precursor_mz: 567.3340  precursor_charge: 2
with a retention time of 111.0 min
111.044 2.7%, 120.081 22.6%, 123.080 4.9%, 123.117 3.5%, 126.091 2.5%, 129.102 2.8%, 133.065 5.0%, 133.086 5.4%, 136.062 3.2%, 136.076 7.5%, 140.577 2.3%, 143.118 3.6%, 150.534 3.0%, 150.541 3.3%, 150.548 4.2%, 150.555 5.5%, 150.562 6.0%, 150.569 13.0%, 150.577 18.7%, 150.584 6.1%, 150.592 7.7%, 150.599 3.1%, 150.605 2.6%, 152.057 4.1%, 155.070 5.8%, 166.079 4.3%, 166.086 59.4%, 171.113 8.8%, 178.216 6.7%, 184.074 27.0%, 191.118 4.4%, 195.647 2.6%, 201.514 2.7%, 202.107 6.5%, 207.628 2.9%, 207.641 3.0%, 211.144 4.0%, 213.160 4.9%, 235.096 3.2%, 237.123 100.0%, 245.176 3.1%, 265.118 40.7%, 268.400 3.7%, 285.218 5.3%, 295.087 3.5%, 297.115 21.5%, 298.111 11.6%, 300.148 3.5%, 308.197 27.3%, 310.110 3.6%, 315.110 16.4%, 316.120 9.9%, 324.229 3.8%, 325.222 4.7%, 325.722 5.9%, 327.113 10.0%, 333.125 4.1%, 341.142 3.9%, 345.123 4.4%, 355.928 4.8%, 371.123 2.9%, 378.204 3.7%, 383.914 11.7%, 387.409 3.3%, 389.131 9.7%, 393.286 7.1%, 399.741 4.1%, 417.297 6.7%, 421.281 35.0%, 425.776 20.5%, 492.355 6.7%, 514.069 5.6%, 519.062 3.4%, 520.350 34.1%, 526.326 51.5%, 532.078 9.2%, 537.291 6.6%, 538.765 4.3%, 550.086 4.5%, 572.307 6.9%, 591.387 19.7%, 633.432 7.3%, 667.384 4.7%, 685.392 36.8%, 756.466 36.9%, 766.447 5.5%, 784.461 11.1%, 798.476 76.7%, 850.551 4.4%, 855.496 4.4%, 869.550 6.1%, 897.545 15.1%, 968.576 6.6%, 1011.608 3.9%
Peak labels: y1 166.086, y2 237.123, y7 756.466, y8 869.550, b2 265.118, b3 378.204, b5 572.307, b6 685.392, b7 798.476, b8 897.545, b9 968.576, b6-H2O 667.384, int(VA-CO) 143.118, int(VA) 171.113, int(IP) 211.144, int(LV) 213.160, int(IPP) 308.197, int(PLL) 324.229, int(IPPL) 421.281, int(PPLLV) 520.350, int(PPLLVA) 591.387, imm. F 120.081, imm. Y 136.076
Potential peptides:
* TYIPPLLVAF: very strong
Modifications: none
Molecular formula: C58H88N10O13
Theoretical neutral mass: 1132.6532 Da
Bonds covered: 7 of 9
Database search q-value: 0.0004
Measured neutral mass: 1132.653 Da

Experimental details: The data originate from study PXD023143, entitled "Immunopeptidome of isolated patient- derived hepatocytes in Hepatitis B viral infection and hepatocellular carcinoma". Taxon: Homo sapiens. Recorded for this sample: extract: HLA-I bound peptides (immunoprecipitation). Enzyme field: none; sample not digested. Fragmentation by HCD; spectra measured on Orbitrap Fusion Lumos.